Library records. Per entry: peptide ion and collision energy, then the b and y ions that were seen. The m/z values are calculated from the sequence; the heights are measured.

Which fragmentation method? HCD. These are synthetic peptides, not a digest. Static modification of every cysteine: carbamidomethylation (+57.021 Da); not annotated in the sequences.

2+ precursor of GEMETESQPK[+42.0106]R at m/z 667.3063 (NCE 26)
175.119 [13] y1+,
187.071 [17] b2+,
318.112 [16] b3+,
345.224 [3] y2+,
442.277 [100] y3+,
444.233 [4] y7++,
447.154 [15] b4+,
508.754 [2] y8++,
548.202 [9] b5+,
570.336 [24] y4+,
574.274 [19] y9++,
657.368 [67] y5+,
677.245 [8] b6+,
764.277 [5] b7+,
786.410 [47] y6+,
887.458 [87] y7+,
892.335 [9] b8+,
1016.501 [35] y8+,
1147.541 [14] y9+,
1159.494 [2] b10+

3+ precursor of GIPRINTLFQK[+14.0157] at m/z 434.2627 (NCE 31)
161.128 [5] y1+,
171.113 [5] b2+,
289.187 [3] y2+,
325.697 [1] y5++,
436.255 [11] y3+,
517.311 [1] y8++,
549.340 [2] y4+,
565.838 [100] y9++,
650.387 [1] y5+,
764.430 [1] y6+,
877.514 [3] y7+

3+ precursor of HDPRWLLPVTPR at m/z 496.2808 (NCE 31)
175.119 [3] y1+,
253.093 [33] b2+,
253.627 [2] b4++,
272.172 [1] y2+,
285.174 [9] y5++,
346.667 [1] b5++,
373.219 [3] y3+,
403.209 [8] b6++,
459.751 [11] b7++,
472.288 [3] y4+,
508.277 [1] b8++,
569.341 [25] y5+,
617.875 [100] y10++,
675.388 [2] y11++,
682.425 [3] y6+,
805.410 [2] b6+,
918.494 [2] b7+,
981.588 [2] y8+

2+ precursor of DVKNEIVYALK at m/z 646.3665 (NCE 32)
147.113 [37] y1+,
215.103 [6] b2+,
260.197 [27] y2+,
331.234 [24] y3+,
343.198 [4] b3+,
399.721 [3] b7++,
457.241 [11] b4+,
481.253 [4] b8++,
494.297 [36] y4+,
539.319 [83] y9++,
586.283 [11] b5+,
588.853 [21] y10++,
593.366 [23] y5+,
699.367 [7] b6+,
706.450 [23] y6+,
798.436 [15] b7+,
835.492 [32] y7+,
949.535 [100] y8+,
961.499 [7] b8+,
1032.536 [8] b9+,
1077.630 [21] y9+,
1145.620 [2] b10+

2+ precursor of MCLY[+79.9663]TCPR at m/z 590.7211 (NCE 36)
175.119 [25] y1+,
272.172 [28] y2+,
292.078 [40] b2+,
432.202 [17] y3+,
445.186 [4] y6++,
525.201 [7] y7++,
533.250 [46] y4+,
776.280 [100] y5+,
889.364 [96] y6+,
1049.394 [21] y7+

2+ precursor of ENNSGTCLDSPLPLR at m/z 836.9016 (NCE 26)
175.119 [16] y1+,
244.093 [15] b2+,
358.136 [9] b3+,
385.256 [100] y3+,
445.168 [6] b4+,
498.340 [5] y4+,
595.393 [46] y5+,
682.425 [57] y6+,
715.359 [14] y13++,
797.452 [57] y7+,
910.536 [29] y8+,
1070.566 [60] y9+,
1171.614 [34] y10+,
1228.635 [45] y11+,
1315.667 [30] y12+,
1429.710 [6] y13+